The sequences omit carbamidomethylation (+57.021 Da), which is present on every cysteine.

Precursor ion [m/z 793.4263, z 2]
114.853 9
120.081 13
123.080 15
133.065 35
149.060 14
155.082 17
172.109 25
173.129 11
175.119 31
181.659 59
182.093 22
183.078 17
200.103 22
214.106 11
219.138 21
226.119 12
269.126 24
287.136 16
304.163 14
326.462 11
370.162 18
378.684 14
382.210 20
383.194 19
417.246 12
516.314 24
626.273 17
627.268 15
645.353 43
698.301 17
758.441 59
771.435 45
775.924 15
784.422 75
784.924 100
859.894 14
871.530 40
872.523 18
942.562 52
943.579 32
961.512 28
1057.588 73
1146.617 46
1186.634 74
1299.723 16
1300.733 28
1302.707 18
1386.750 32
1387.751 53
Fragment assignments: [(175.119, "y1 +R"), (304.163, "y2 +E"), (417.246, "y3 +L"), (516.314, "y4 +V"), (645.353, "y5 +E"), (758.441, "y6 +L"), (871.530, "y7 +L"), (942.562, "y8 +A"), (1057.588, "y9 +D"), (1186.634, "y10 +E"), (1299.723, "y11 +L"), (1386.750, "y12 +S"), (200.103, "b2 +QA"), (287.136, "b3 +S"), (182.093, "b2-H2O"), (183.078, "b2-NH3"), (269.126, "b3-H2O"), (382.210, "b4-H2O"), (383.194, "b4-NH3"), (626.273, "b6-H2O"), (627.268, "b6-NH3"), (698.301, "b7-NH3"), (172.109, "a2"), (784.422, "p-H2O++"), (784.924, "p-H2O++ isotope"), (1387.751, "y12 isotope")]
ID: QASLEDALLEVLER
Probability correct: 99%
Formula: C68H116N18O25
Theoretical neutral mass: 1584.8359 Da
Precursor mass error: +1.4 ppm
Explained intensity: 65%
Protein match: Uncharacterized protein Rv2229c (Rv2229c, P9WLH3)
Position in protein: 110-123
Taxon: Mycobacterium tuberculosis
Neutral mass: 1584.838 Da
Stretches of unproven order: Q1-A2

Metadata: The material is from Mycobacterium tuberculosis H37Rv. Peptides were generated by digestion with trypsin. Analysis was carried out on Orbitrap Eclipse.